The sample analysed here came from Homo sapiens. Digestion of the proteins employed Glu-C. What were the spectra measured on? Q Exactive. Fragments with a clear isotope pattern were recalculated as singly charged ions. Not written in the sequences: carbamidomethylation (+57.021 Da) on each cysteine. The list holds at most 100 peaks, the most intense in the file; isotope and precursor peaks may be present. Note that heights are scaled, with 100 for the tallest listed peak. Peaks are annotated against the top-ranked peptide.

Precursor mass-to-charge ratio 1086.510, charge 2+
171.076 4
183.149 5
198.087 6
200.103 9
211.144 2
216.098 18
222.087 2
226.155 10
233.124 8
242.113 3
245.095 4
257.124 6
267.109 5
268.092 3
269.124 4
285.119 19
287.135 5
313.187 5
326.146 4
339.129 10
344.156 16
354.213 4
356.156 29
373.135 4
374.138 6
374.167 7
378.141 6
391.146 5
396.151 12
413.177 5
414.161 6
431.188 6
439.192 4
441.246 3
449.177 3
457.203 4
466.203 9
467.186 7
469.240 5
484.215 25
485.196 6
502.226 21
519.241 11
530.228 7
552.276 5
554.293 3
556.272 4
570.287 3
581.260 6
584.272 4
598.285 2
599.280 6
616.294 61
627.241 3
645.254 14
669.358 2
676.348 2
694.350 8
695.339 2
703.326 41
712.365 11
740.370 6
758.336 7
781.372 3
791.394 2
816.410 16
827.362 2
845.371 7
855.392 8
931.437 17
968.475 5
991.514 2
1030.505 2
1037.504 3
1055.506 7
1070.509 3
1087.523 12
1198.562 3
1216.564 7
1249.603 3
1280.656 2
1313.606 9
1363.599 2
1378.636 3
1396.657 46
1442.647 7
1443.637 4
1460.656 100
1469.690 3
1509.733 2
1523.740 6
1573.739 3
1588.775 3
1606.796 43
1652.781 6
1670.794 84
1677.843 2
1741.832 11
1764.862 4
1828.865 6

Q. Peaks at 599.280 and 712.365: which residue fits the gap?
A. Gap: 113.085 | Match: leucine or isoleucine (L/I) | Residue mass: 113.084

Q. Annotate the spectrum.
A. y13 (1460.656), y15 (1670.794), y5 (616.294), y13-CH4SO (1396.657), y15-CH4SO (1606.796), y6 (703.326), b6-H2O (484.215), b6 (502.226), b3 (216.098), y8 (931.437), y7 (816.410), b4 (344.156), int(PM(ox)EGVD) (645.254), y4 (519.241), y16 (1741.832), b8 (712.365), int(PK) (226.155), int(AQ) (200.103), b8-H2O (694.350), int(PM(ox)EGV) (530.228), y11 (1216.564), y13-H2O (1442.647), int(GAQ) (257.124), int(PM(ox)E) (374.138), b7 (599.280), y17 (1828.865), b3-H2O (198.087), b6-NH3 (485.196), b5 (431.188), y15-H2O (1652.781), b5-NH3 (414.161), int(PKQD) (469.240), int(AQS) (287.135), y3 (391.146), int(PL-CO) (183.149), b5-H2O (413.177), int(SPK) (313.187), int(PKQ) (354.213), int(AQS-H2O) (269.124), y3-H2O (373.135), int(PM(ox)) (245.095), b4-H2O (326.146), int(PLPM(ox)E) (584.272), b18-NH3 (1764.862), int(SPKQ) (441.246), y10-NH3 (1070.509), y14 (1573.739), y11-H2O (1198.562), b15 (1469.690), y14-CH4SO (1509.733), int(PL) (211.144), b8-NH3 (695.339), y16-CH4SO (1677.843), y9 (1030.505), y5-H2O (598.285), y12 (1363.599)

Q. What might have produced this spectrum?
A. SGAQSAPLPM(ox)EGVDISPKQDE
Assignment confidence: 99%

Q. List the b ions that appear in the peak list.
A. b3, b4, b5, b6, b7, b8 and b15.

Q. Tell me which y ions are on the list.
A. y3, y4, y5, y6, y7, y8, y9, y11, y12, y13, y14, y15, y16 and y17.